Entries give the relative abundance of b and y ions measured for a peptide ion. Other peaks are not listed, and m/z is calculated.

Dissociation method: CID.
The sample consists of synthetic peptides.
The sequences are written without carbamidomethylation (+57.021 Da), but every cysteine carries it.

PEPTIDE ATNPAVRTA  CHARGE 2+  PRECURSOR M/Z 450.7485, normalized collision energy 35
(173.092;105) = b2
(191.103;32) = y2
(259.158;32) = y5(2+)
(287.135;158) = b3
(307.685;53) = y6(2+)
(347.204;273) = y3
(355.701;137) = b7(2+)
(364.706;999) = y7(2+)
(384.188;32) = b4
(406.225;284) = b8(2+)
(415.230;231) = y8(2+)
(446.272;63) = y4
(517.309;53) = y5
(554.293;126) = b6
(614.362;988) = y6
(710.394;63) = b7
(728.405;242) = y7

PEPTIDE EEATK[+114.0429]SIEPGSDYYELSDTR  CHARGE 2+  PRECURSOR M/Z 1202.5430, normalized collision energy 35
(478.226;30) = y4
(591.310;40) = y5
(673.315;80) = b5
(720.352;40) = y6
(760.347;10) = b6
(873.431;50) = b7
(883.416;40) = y7
(987.458;20) = y16(2+)
(1002.474;200) = b8
(1037.982;10) = y17(2+)
(1046.479;90) = y8
(1064.963;10) = b18(2+)
(1073.500;10) = y18(2+)
(1161.506;30) = y9
(1248.538;30) = y10
(1305.559;40) = y11
(1358.607;30) = b12
(1402.612;999) = y12
(1531.655;250) = y13
(1644.739;60) = y14
(1684.734;20) = b14
(1731.771;130) = y15
(1813.776;10) = b15
(1926.860;20) = b16

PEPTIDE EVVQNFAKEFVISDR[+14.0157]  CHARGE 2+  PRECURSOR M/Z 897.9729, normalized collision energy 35
(304.162;20) = y2
(328.187;20) = b3
(391.194;230) = y3
(456.245;30) = b4
(504.278;300) = y4
(539.798;20) = y9(2+)
(570.288;50) = b5
(596.803;30) = b10(2+)
(603.346;240) = y5
(613.332;30) = y10(2+)
(646.338;20) = b11(2+)
(670.354;150) = y11(2+)
(702.880;10) = b12(2+)
(717.357;100) = b6
(734.383;230) = y12(2+)
(746.396;260) = b13(2+)
(750.414;539) = y6
(783.917;919) = y13(2+)
(788.394;70) = b7
(803.909;30) = b14(2+)
(833.452;260) = y14(2+)
(879.457;999) = y7
(916.489;20) = b8
(1007.552;779) = y8
(1045.531;140) = b9
(1078.589;889) = y9
(1192.600;100) = b10
(1225.658;519) = y10
(1291.668;100) = b11
(1339.700;529) = y11
(1404.752;100) = b12
(1467.759;120) = y12
(1491.784;30) = b13
(1566.828;40) = y13
(1606.811;250) = b14

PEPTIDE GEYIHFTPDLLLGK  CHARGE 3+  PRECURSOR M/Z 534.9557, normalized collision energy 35
(159.113;20) = y3(2+)
(187.071;60) = b2
(317.218;20) = y3
(350.135;30) = b3
(378.237;290) = y7(2+)
(424.701;330) = b7(2+)
(428.761;20) = y8(2+)
(430.302;40) = y4
(473.227;30) = b8(2+)
(502.295;30) = y9(2+)
(543.386;20) = y5
(570.824;60) = y10(2+)
(587.282;40) = b10(2+)
(600.278;20) = b5
(627.366;140) = y11(2+)
(643.824;20) = b11(2+)
(658.413;30) = y6
(700.366;100) = b12(2+)
(708.898;999) = y12(2+)
(728.877;30) = b13(2+)
(755.466;300) = y7
(773.419;20) = y13(2+)
(848.394;110) = b7

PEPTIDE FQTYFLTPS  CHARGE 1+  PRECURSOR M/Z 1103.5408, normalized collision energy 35
(377.182;12) = b3
(540.245;24) = b4
(564.303;48) = y5
(687.314;84) = b5
(727.366;24) = y6
(800.398;229) = b6
(828.414;36) = y7
(901.445;999) = b7
(956.472;36) = y8
(998.498;831) = b8

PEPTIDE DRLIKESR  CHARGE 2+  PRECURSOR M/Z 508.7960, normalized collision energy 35
(175.119;206) = y1
(262.151;411) = y2
(272.135;59) = b2
(313.703;15) = b5(2+)
(373.232;338) = y6(2+)
(378.224;29) = b6(2+)
(385.219;59) = b3
(391.194;59) = y3
(421.740;59) = b7(2+)
(451.283;999) = y7(2+)
(498.303;118) = b4
(519.289;29) = y4
(626.398;103) = b5
(632.373;59) = y5
(745.457;73) = y6
(755.441;250) = b6
(842.473;59) = b7

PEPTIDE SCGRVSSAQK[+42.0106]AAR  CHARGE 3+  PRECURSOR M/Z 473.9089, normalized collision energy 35
(175.119;40) = y1
(244.153;30) = y4(2+)
(246.156;70) = y2
(248.070;90) = b2
(280.634;10) = b5(2+)
(308.182;80) = y5(2+)
(317.193;220) = y3
(324.150;30) = b6(2+)
(343.701;60) = y6(2+)
(367.666;20) = b7(2+)
(387.217;30) = y7(2+)
(403.185;100) = b8(2+)
(430.733;10) = y8(2+)
(461.193;20) = b4
(467.214;10) = b9(2+)
(487.299;260) = y4
(552.267;120) = b10(2+)
(558.318;20) = y10(2+)
(560.261;40) = b5
(586.828;999) = y11(2+)
(615.357;210) = y5
(623.304;30) = b12(2+)
(647.293;50) = b6
(666.844;20) = y12(2+)
(686.394;50) = y6
(734.325;50) = b7
(773.426;20) = y7
(805.362;70) = b8
(933.421;20) = b9

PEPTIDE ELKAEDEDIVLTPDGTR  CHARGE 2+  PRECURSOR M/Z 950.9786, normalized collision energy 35
(333.188;425) = y3
(371.229;42) = b3
(429.738;21) = y8(2+)
(442.266;64) = b4
(448.215;21) = y4
(545.268;957) = y5
(571.309;85) = b5
(628.324;42) = b11(2+)
(646.315;999) = y6
(678.848;21) = b12(2+)
(686.336;213) = b6
(727.375;21) = b13(2+)
(730.349;42) = y13(2+)
(759.400;680) = y7
(765.868;64) = y14(2+)
(784.888;21) = b14(2+)
(813.399;21) = b15(2+)
(815.378;64) = b7
(829.915;425) = y15(2+)
(858.468;638) = y8
(886.457;999) = y16(2+)
(930.405;213) = b8
(971.552;361) = y9
(1043.489;170) = b9
(1086.579;213) = y10
(1142.558;298) = b10
(1215.622;510) = y11
(1255.642;404) = b11
(1330.649;255) = y12
(1356.689;468) = b12
(1459.691;234) = y13
(1530.728;276) = y14
(1568.769;213) = b14
(1726.838;21) = b16

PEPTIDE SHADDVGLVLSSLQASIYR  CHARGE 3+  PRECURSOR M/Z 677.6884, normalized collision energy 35
(225.098;21) = b2
(226.137;31) = y3(2+)
(296.135;10) = b3
(338.182;520) = y2
(369.201;42) = y6(2+)
(398.185;52) = b8(2+)
(411.162;10) = b4
(425.743;83) = y7(2+)
(447.719;177) = b9(2+)
(451.266;593) = y3
(504.261;333) = b10(2+)
(512.775;114) = y9(2+)
(526.189;62) = b5
(538.298;645) = y4
(547.777;219) = b11(2+)
(569.317;135) = y10(2+)
(591.293;135) = b12(2+)
(609.336;666) = y5
(618.851;52) = y11(2+)
(625.258;125) = b6
(647.836;291) = b13(2+)
(682.279;21) = b7
(703.904;73) = y13(2+)
(711.865;427) = b14(2+)
(737.394;603) = y6
(747.383;708) = b15(2+)
(790.899;999) = b16(2+)
(795.363;229) = b8
(847.441;718) = b17(2+)
(850.478;239) = y7
(868.465;31) = y16(2+)
(894.432;375) = b9
(903.983;83) = y17(2+)
(928.973;416) = b18(2+)
(937.510;146) = y8
(972.513;10) = y18(2+)
(1007.516;62) = b10
(1024.542;260) = y9
(1094.548;21) = b11
(1137.626;73) = y10
(1181.580;31) = b12
(1236.695;21) = y11
(1294.664;10) = b13

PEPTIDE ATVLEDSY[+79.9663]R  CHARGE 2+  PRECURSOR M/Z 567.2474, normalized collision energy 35
(173.092;30) = b2
(175.119;10) = y1
(272.160;160) = b3
(385.245;270) = b4
(418.149;100) = y2
(431.671;80) = y6(2+)
(481.205;579) = y7(2+)
(505.181;200) = y3
(514.287;240) = b5
(531.729;80) = y8(2+)
(620.208;809) = y4
(629.314;80) = b6
(716.346;40) = b7
(749.250;999) = y5
(862.334;889) = y6
(959.376;20) = b8
(961.403;220) = y7
(1062.450;10) = y8